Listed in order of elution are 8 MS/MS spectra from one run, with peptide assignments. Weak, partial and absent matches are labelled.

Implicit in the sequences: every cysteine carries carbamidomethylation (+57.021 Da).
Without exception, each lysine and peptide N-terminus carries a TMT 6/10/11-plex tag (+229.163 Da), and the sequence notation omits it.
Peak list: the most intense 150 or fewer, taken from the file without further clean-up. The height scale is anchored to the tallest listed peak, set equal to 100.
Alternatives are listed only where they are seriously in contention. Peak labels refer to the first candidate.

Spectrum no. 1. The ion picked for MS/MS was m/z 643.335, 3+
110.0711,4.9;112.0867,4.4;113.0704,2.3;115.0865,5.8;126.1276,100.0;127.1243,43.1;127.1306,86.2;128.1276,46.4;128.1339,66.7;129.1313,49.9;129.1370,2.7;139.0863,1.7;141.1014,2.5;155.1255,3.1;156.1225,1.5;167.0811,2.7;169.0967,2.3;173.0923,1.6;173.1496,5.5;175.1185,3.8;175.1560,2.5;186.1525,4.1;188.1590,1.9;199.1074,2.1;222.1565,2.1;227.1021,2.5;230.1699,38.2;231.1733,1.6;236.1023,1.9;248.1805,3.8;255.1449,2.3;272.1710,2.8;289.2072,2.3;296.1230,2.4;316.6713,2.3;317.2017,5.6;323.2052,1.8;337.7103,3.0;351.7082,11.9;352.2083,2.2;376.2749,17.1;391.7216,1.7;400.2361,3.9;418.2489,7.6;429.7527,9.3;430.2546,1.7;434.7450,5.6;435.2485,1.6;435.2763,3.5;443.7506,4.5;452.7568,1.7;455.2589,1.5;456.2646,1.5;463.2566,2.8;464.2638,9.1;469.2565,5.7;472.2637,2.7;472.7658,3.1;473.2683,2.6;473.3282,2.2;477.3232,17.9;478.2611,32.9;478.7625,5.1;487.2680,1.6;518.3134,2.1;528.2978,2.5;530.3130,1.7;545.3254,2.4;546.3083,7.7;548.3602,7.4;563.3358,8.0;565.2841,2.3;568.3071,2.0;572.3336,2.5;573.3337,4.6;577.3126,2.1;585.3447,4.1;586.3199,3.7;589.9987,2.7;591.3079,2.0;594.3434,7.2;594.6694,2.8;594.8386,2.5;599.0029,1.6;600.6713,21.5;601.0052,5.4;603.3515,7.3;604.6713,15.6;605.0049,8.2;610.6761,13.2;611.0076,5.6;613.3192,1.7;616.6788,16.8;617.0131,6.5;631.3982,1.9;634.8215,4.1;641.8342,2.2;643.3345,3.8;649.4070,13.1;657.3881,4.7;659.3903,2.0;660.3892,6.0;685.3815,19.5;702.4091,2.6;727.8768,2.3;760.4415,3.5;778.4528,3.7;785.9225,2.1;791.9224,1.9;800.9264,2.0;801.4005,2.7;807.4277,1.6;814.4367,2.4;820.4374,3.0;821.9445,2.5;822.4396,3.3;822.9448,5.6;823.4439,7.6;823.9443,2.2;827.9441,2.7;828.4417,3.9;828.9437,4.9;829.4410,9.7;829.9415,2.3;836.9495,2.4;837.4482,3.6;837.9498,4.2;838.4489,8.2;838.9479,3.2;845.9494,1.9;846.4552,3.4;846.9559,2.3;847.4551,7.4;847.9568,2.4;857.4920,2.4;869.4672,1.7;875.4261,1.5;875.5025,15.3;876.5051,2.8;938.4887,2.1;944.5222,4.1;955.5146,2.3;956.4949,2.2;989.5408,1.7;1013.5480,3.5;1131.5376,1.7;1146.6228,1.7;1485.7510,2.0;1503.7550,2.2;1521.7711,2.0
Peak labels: 376.2749 [y1], 477.3232 [y2], 548.3602 [y3], 649.4070 [y4], 778.4528 [y5], 875.5025 [y6], 317.2017 [b1], 418.2489 [b2], 546.3083 [b3], 702.4091 [b4], 351.7082 [b4++], 400.2361 [b5++], 443.7506 [b6++], 631.3982 [y4-H2O], 760.4415 [y5-H2O], 857.4920 [y6-H2O], 944.5222 [y7-H3PO4], 472.7658 [y7-H3PO4++], 528.2978 [b3-H2O], 685.3815 [b4-NH3], 391.7216 [b5-NH3++], 869.4672 [b6-NH3], 434.7450 [b6-H2O++], 955.5146 [b7-H3PO4], 478.2611 [b7-H3PO4++], 591.3079 [b9-H3PO4++], 727.8768 [b12-H3PO4++], 289.2072 [a1], 518.3134 [a3], 610.6761 [parent-H3PO4+++], 643.3345 [parent+++], 112.0867 [imm(R-NH3)], 230.1699 [intact tag], 126.1276 [tag reporter], 127.1243 [tag reporter], 127.1306 [tag reporter], 128.1276 [tag reporter], 128.1339 [tag reporter], 129.1313 [tag reporter], 129.1370 [tag reporter], 231.1733 [intact tag 13C], 352.2083 [b4++ 13C], 435.2485 [b6-H2O++ 13C], 473.2683 [y7-H3PO4++ 13C], 478.7625 [b7-H3PO4++ 13C], 611.0076 [parent-H3PO4+++ 13C], 876.5051 [y6 13C]
Proposed peptides:
* STQRPSS[Phospho]PETATK (probable)
* STQRPS[Phospho]SPETATK (unlikely)

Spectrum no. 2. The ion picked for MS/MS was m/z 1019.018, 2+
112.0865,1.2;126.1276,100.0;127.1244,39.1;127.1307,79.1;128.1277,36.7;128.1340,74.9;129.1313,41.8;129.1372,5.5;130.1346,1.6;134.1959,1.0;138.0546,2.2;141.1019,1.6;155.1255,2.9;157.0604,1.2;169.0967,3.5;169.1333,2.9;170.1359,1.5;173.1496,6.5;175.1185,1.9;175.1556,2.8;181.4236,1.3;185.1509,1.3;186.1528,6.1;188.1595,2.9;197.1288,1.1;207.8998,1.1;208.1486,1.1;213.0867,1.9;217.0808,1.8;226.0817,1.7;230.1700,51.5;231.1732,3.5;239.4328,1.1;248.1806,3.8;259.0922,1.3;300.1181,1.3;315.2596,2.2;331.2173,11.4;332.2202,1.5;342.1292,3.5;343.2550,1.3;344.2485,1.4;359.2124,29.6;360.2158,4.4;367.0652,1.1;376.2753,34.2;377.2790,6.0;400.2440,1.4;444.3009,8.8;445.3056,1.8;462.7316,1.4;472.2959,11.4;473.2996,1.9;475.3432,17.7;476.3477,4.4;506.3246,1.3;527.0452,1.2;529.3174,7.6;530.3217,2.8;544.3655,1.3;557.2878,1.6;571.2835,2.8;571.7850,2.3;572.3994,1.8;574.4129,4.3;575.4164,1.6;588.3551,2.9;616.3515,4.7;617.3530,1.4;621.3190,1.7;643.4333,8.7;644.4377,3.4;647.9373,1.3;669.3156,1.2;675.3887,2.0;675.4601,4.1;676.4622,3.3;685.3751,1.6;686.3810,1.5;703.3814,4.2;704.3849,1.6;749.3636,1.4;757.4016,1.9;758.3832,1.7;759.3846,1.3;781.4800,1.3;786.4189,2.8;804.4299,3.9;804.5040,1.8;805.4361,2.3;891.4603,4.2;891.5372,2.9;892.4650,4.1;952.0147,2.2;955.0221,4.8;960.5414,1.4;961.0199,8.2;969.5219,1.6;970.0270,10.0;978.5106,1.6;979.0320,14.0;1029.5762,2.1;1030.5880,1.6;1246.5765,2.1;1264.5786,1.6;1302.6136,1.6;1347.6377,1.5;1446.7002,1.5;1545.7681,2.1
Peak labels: 376.2753 [y1], 475.3432 [y2], 574.4129 [y3], 675.4601 [y4], 804.5040 [y5], 891.5372 [y6], 359.2124 [b1], 472.2959 [b2], 529.3174 [b3], 616.3515 [b4], 703.3814 [b5], 804.4299 [b6], 891.4603 [b7], 685.3751 [b5-H2O], 786.4189 [b6-H2O], 331.2173 [a1], 444.3009 [a2], 588.3551 [a4], 675.3887 [a5], 969.5219 [parent-H3PO4++], 217.0808 [int. SE], 230.1700 [intact tag], 126.1276 [tag reporter], 127.1244 [tag reporter], 127.1307 [tag reporter], 128.1277 [tag reporter], 128.1340 [tag reporter], 129.1313 [tag reporter], 129.1372 [tag reporter], 130.1346 [tag reporter], 231.1732 [intact tag 13C], 332.2202 [a1 13C], 360.2158 [b1 13C], 377.2790 [y1 13C], 445.3056 [a2 13C], 473.2996 [b2 13C], 476.3477 [y2 13C], 530.3217 [b3 13C], 575.4164 [y3 13C], 617.3530 [b4 13C], 676.4622 [y4 13C], 686.3810 [b5-H2O 13C], 704.3849 [b5 13C], 805.4361 [b6 13C], 892.4650 [b7 13C], 970.0270 [parent-H3PO4++ 13C]
Proposed peptides:
* EIGSSTSSS[Phospho]SETVVK isolated at M+1 (likely)
* EIGSSTSS[Phospho]SSETVVK isolated at M+1 (unlikely)

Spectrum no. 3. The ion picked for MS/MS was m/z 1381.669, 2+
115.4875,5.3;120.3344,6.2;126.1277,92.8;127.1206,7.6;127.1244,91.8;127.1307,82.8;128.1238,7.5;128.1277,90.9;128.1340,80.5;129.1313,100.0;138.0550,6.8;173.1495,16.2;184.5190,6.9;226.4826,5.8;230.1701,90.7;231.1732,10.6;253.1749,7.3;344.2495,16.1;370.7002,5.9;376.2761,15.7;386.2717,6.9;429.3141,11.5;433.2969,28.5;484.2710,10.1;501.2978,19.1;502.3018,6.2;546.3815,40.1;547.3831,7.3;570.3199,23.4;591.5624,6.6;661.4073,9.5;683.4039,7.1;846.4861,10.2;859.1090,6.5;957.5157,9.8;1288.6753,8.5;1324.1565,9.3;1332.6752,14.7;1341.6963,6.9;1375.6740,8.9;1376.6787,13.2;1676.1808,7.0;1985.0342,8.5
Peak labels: 376.2761 [y1], 433.2969 [y2], 546.3815 [y3], 661.4073 [y4], 846.4861 [y6], 1288.6753 [y10], 386.2717 [b1], 501.2978 [b2], 957.5157 [y7-NH3], 484.2710 [b2-NH3], 570.3199 [b3-H3PO4], 683.4039 [b4-H3PO4], 1375.6740 [b11-H3PO4], 230.1701 [intact tag], 126.1277 [tag reporter], 127.1206 [tag reporter], 127.1244 [tag reporter], 127.1307 [tag reporter], 128.1238 [tag reporter], 128.1277 [tag reporter], 128.1340 [tag reporter], 129.1313 [tag reporter], 231.1732 [intact tag 13C], 502.3018 [b2 13C], 547.3831 [y3 13C], 1376.6787 [b11-H3PO4 13C]
Proposed peptides:
* RDS[Phospho]LGAYASQDANEQGQDLGK isolated at M+1 (likely)
* RDSLGAYAS[Phospho]QDANEQGQDLGK isolated at M+1 (unlikely)

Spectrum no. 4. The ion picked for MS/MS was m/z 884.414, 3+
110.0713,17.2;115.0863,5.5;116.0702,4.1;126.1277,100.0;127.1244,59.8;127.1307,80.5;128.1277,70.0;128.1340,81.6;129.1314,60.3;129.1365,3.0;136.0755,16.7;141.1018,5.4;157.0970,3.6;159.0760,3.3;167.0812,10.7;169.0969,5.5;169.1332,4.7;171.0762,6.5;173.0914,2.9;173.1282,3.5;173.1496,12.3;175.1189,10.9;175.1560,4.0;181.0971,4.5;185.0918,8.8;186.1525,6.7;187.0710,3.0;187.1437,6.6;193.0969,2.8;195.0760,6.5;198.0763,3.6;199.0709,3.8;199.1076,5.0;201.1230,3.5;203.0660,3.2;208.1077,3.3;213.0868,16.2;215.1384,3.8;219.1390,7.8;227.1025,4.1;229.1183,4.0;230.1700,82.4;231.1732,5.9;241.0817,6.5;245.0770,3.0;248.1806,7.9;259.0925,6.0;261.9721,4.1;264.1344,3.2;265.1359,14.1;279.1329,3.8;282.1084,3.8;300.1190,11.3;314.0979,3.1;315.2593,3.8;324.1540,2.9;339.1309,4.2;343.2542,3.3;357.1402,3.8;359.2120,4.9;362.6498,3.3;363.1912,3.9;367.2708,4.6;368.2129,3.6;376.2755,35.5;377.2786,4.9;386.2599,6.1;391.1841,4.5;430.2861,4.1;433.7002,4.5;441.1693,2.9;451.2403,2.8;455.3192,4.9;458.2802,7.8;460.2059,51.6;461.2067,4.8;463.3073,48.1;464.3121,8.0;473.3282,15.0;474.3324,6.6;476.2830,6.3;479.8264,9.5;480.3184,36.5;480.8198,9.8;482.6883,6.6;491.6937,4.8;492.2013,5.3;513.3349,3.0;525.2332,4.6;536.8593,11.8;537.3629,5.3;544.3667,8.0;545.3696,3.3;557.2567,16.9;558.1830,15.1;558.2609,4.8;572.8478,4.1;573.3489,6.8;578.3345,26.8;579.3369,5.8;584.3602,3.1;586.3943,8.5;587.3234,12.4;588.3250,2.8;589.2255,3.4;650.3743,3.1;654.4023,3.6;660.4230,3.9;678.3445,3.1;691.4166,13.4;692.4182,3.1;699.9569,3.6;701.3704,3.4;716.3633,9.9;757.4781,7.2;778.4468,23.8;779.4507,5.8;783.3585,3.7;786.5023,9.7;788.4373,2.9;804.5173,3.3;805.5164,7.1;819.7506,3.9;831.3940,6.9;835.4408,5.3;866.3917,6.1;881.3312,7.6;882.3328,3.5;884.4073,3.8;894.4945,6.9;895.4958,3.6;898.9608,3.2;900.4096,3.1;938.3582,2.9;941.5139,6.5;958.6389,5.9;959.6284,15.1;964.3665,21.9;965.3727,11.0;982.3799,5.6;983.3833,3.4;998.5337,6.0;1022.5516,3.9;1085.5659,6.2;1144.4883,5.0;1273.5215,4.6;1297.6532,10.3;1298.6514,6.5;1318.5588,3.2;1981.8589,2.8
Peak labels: 376.2755 [y1], 463.3073 [y2], 578.3345 [y3], 691.4166 [y4], 778.4468 [y5], 941.5139 [y6], 998.5337 [y7], 1085.5659 [y8], 1297.6532 [y10], 282.1084 [int. PDS-H2O], 300.1190 [int. PDS], 324.1540 [int. PPE], 357.1402 [int. PDSG], 136.0755 [imm(Y)], 230.1700 [intact tag], 126.1277 [tag reporter], 127.1244 [tag reporter], 127.1307 [tag reporter], 128.1277 [tag reporter], 128.1340 [tag reporter], 129.1314 [tag reporter], 129.1365 [tag reporter], 231.1732 [intact tag 13C], 377.2786 [y1 13C], 464.3121 [y2 13C], 579.3369 [y3 13C], 692.4182 [y4 13C], 779.4507 [y5 13C], 1298.6514 [y10 13C]
Proposed peptides:
* CSPPET[Phospho]LASTPDSGYSIDSK isolated at M+1 (likely)
* CSPPETLAST[Phospho]PDSGYSIDSK isolated at M+1 (unlikely)
* CS[Phospho]PPETLASTPDSGYSIDSK isolated at M+1 (unlikely)

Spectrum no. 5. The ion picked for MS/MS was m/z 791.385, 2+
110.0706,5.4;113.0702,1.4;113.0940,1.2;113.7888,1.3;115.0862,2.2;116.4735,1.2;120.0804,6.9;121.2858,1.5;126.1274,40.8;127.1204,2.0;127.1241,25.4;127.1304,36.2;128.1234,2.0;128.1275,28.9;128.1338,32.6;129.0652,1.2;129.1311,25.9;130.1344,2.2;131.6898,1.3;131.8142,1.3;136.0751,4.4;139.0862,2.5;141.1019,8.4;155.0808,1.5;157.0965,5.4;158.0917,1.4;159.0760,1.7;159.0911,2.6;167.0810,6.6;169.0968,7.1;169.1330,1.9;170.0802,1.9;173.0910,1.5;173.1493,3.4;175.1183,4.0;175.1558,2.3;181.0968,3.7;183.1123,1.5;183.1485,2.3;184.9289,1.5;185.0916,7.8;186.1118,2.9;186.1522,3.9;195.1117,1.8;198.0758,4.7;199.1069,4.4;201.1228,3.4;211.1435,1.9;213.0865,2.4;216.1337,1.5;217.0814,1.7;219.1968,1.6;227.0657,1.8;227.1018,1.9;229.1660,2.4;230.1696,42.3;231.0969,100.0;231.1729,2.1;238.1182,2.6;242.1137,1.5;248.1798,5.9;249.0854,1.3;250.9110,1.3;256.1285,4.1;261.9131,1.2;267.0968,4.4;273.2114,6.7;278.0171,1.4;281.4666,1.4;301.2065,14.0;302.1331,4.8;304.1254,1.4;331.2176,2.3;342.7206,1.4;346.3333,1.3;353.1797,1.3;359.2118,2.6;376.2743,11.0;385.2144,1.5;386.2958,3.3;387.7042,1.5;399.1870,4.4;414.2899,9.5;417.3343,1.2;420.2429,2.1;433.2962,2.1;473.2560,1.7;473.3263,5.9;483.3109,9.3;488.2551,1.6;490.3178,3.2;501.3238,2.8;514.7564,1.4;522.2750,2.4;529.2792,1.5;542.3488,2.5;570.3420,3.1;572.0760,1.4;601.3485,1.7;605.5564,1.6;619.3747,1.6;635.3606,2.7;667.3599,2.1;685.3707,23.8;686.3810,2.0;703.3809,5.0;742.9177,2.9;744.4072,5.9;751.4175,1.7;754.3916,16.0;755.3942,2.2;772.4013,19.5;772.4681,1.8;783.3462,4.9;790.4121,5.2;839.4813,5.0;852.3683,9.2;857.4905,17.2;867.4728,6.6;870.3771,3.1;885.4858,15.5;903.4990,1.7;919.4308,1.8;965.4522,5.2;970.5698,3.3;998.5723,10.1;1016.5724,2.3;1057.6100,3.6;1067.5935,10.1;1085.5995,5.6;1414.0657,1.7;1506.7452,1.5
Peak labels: 231.0969 [y2], 302.1331 [y3], 399.1870 [y4], 301.2065 [b1], 414.2899 [b2], 501.3238 [b3], 783.3462 [b5], 870.3771 [b6], 213.0865 [y2-H2O], 483.3109 [b3-H2O], 570.3420 [b4-H3PO4], 685.3707 [b5-H3PO4], 772.4013 [b6-H3PO4], 852.3683 [b6-H2O], 885.4858 [b7-H3PO4], 965.4522 [b7-H2O], 998.5723 [b8-H3PO4], 1085.5995 [b9-H3PO4], 273.2114 [a1], 386.2958 [a2], 473.3263 [a3], 141.1019 [int. PA-CO], 157.0965 [int. SP-CO], 167.0810 [int. SP-H2O], 169.0968 [int. PA], 183.1123 [int. LS-H2O], 185.0916 [int. SP], 201.1228 [int. LS], 238.1182 [int. SPA-H2O], 256.1285 [int. SPA], 353.1797 [int. SPAP], 230.1696 [intact tag], 126.1274 [tag reporter], 127.1204 [tag reporter], 127.1241 [tag reporter], 127.1304 [tag reporter], 128.1234 [tag reporter], 128.1275 [tag reporter], 128.1338 [tag reporter], 129.1311 [tag reporter], 130.1344 [tag reporter], 231.1729 [intact tag 13C]
Proposed peptides:
* ALSS[Phospho]DSILSPAPD (likely)
* ALS[Phospho]SDSILSPAPD (unlikely)

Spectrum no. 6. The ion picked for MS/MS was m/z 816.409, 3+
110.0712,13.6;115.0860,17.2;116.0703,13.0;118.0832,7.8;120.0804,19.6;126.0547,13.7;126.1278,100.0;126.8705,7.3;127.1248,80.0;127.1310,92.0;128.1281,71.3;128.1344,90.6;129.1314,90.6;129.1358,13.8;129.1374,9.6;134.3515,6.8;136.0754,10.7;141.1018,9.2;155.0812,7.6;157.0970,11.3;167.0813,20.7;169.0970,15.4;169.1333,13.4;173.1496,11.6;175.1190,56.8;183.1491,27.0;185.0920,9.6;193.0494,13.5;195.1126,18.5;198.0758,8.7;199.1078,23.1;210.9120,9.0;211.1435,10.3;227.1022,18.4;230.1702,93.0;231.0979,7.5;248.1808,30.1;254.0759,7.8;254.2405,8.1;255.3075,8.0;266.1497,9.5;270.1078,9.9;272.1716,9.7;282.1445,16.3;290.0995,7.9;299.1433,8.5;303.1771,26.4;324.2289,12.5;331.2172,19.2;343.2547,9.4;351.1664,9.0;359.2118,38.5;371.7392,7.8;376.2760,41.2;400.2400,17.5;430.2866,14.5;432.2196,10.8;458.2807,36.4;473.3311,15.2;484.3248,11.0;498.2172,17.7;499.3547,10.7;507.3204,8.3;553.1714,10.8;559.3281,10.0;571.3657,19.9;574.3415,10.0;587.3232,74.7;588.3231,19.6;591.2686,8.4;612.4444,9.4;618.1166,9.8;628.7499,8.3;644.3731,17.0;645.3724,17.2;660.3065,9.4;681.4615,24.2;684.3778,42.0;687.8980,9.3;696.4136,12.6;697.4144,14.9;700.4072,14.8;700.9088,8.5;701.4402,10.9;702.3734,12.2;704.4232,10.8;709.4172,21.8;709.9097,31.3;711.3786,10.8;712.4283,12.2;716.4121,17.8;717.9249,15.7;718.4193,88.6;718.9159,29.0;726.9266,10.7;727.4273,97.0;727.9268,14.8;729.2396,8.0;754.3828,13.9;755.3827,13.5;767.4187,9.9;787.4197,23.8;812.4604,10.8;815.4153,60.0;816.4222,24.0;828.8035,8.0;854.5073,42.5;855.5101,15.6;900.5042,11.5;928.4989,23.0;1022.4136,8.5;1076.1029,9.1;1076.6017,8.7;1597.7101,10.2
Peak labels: 175.1190 [y1], 303.1771 [y2], 432.2196 [y3], 266.1497 [y4++], 644.3731 [y5], 854.5073 [y7], 359.2118 [b1], 458.2807 [b2], 587.3232 [b3], 684.3778 [b4], 928.4989 [b6], 767.4187 [y14-H3PO4++], 331.2172 [a1], 430.2866 [a2], 559.3281 [a3], 900.5042 [a6], 282.1445 [int. PPS], 324.2289 [int. PIL], 230.1702 [intact tag], 126.1278 [tag reporter], 127.1248 [tag reporter], 127.1310 [tag reporter], 128.1281 [tag reporter], 128.1344 [tag reporter], 129.1314 [tag reporter], 129.1358 [tag reporter], 129.1374 [tag reporter], 588.3231 [b3 13C], 645.3724 [y5 13C], 855.5101 [y7 13C]
Proposed peptides:
* EVEPMLPPSS[Phospho]SEPILVEQR isolated at M+1 (possible)
* EVEPMLPPSSS[Phospho]EPILVEQR isolated at M+1 (unlikely)
* EVEPMLPPS[Phospho]SSEPILVEQR isolated at M+1 (unlikely)

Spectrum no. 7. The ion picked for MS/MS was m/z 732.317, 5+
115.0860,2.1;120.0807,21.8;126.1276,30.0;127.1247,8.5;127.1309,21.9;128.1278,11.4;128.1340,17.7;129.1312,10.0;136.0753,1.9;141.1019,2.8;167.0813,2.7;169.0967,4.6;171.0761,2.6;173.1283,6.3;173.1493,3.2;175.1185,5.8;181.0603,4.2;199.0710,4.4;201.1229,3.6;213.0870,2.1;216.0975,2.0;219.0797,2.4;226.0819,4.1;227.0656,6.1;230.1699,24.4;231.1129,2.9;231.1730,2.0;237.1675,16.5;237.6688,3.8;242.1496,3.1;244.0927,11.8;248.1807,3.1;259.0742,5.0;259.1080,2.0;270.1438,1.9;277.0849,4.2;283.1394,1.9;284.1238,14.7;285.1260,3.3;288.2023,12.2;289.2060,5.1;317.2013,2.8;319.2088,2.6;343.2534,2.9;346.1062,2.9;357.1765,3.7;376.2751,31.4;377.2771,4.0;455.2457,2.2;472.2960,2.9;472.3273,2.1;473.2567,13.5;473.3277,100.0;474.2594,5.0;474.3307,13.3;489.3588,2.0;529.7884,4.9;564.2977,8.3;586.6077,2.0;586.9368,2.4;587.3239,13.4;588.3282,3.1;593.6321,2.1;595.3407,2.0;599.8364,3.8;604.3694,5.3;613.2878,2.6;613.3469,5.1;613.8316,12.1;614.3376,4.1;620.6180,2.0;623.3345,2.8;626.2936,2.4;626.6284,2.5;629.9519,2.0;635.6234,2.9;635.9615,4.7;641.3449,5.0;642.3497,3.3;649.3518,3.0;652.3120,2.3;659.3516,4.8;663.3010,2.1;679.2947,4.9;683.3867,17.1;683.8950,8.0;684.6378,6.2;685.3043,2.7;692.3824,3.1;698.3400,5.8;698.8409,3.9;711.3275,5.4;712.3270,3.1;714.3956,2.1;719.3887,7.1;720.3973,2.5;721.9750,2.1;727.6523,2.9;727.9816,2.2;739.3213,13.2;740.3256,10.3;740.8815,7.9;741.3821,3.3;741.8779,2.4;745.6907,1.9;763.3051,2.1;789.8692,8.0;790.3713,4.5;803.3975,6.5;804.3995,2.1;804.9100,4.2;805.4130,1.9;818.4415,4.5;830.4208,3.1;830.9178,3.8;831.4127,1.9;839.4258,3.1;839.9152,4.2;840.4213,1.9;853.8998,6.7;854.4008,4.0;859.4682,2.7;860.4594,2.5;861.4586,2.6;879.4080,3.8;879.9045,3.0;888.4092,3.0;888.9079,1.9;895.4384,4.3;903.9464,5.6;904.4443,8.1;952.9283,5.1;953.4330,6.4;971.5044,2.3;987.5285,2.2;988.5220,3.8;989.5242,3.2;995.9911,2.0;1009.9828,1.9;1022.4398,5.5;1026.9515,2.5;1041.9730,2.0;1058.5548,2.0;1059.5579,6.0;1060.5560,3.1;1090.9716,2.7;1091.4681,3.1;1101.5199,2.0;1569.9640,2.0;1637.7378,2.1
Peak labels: 376.2751 [y1], 473.3277 [y2], 237.1675 [y2++], 604.3694 [y3], 719.3887 [y4], 343.2534 [b1], 472.2960 [b2], 587.3239 [b3], 803.3975 [b5], 529.7884 [b7++], 613.2878 [b8++], 698.3400 [b10++], 830.4208 [y5-NH3], 564.2977 [b8-H3PO4++], 613.8316 [b9-H3PO4++], 649.3518 [b10-H3PO4++], 789.8692 [b12-H3PO4++], 853.8998 [b13-H3PO4++], 173.1283 [int. SL-CO], 201.1229 [int. SL], 216.0975 [int. QS], 242.1496 [int. LQ], 244.0927 [int. QD], 259.0742 [int. EM[Oxidation]-H2O], 277.0849 [int. EM[Oxidation]], 357.1765 [int. LQD], 120.0807 [imm(F)], 230.1699 [intact tag], 126.1276 [tag reporter], 127.1247 [tag reporter], 127.1309 [tag reporter], 128.1278 [tag reporter], 128.1340 [tag reporter], 129.1312 [tag reporter], 231.1730 [intact tag 13C], 237.6688 [y2++ 13C], 377.2771 [y1 13C], 474.3307 [y2 13C], 588.3282 [b3 13C], 614.3376 [b9-H3PO4++ 13C], 698.8409 [b10++ 13C], 720.3973 [y4 13C], 790.3713 [b12-H3PO4++ 13C], 804.3995 [b5 13C], 854.4008 [b13-H3PO4++ 13C]
Proposed peptides:
* LEDSEVRS[Phospho]VAS[Phospho]NQSEM[Oxidation]EFS[Phospho]SLQDMPK (unlikely)
* LEDSEVRS[Phospho]VAS[Phospho]NQS[Phospho]EM[Oxidation]EFSSLQDMPK (unlikely)
* LEDSEVRS[Phospho]VAS[Phospho]NQSEM[Oxidation]EFSS[Phospho]LQDMPK (unlikely)

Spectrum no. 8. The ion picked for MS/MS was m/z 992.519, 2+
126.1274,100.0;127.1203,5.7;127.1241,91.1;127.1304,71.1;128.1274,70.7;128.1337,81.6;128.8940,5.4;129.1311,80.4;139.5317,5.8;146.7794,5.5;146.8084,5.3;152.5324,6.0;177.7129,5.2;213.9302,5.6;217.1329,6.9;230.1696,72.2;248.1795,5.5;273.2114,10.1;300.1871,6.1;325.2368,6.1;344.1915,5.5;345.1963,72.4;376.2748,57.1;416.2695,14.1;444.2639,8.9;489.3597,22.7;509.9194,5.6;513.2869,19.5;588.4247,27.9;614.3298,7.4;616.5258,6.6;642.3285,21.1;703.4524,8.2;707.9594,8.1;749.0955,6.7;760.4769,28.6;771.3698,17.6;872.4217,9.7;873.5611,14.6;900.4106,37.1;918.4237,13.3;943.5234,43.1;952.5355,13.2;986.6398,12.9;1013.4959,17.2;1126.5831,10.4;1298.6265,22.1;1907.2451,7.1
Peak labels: 376.2748 [y1], 489.3597 [y2], 588.4247 [y3], 703.4524 [y4], 760.4769 [y5], 873.5611 [y6], 986.6398 [y7], 345.1963 [b1], 444.2639 [b2], 513.2869 [b3-H3PO4], 642.3285 [b4-H3PO4], 771.3698 [b5-H3PO4], 900.4106 [b6-H3PO4], 1013.4959 [b7-H3PO4], 1126.5831 [b8-H3PO4], 1298.6265 [b10-H3PO4], 416.2695 [a2], 943.5234 [parent-H3PO4++], 230.1696 [intact tag], 126.1274 [tag reporter], 127.1203 [tag reporter], 127.1241 [tag reporter], 127.1304 [tag reporter], 128.1274 [tag reporter], 128.1337 [tag reporter], 129.1311 [tag reporter]
Proposed peptides:
* DVS[Phospho]EEELLGDVLK (confident)

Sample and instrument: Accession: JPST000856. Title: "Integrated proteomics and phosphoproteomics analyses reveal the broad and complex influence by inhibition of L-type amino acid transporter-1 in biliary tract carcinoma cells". Source organism: Homo sapiens. Four biliary tract cancer cell lines were treated with the LAT1-specific inhibitor JPH203 to examine changes in protein expression and phosphorylation signalling. Treated and control samples of each cell line were labelled with tandem mass tags and analysed as whole proteome and as IMAC-enriched phosphoproteome, each labelled set split into several fractions. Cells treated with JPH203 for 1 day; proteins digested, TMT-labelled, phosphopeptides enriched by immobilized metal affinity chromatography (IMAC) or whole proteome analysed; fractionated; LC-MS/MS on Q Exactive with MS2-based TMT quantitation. Sample conditions: strain: HuCCT1; material: biliary tract cancer cells; extract: IMAC phosphopeptide enrichment. Proteins were subjected to digestion with trypsin. Analysis was carried out on Q Exactive.